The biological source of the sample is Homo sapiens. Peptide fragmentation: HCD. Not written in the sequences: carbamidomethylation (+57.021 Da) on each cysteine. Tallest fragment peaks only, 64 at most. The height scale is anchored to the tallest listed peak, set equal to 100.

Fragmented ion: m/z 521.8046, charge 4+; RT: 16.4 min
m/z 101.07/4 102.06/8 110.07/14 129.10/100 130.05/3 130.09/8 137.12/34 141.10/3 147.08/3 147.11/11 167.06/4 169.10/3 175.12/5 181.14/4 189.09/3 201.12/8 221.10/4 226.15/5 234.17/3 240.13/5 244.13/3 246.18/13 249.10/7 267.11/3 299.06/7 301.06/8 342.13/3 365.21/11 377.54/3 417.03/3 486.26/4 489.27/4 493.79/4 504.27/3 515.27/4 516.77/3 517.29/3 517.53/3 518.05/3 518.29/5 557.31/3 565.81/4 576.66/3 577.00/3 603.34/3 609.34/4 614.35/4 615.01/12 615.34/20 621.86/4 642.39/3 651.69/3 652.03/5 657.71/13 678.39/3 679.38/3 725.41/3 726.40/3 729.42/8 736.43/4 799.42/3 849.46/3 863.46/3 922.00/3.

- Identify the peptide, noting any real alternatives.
  IKDEKIKKDKEPKEEVK [99%]

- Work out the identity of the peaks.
  102.06,immonium E
129.10,y1-H2O+
130.09,y1-NH3+
147.11,y1+
246.18,y2+
365.21,y6++
486.26,b4+
493.79,y8++
504.27,y4+
576.66,y14+++
577.00,y14+++ 13C
614.35,b5+
615.01,y15+++
615.34,y10++
657.71,y16+++
678.39,b11++
679.38,y11++
729.42,y6+
922.00,y15++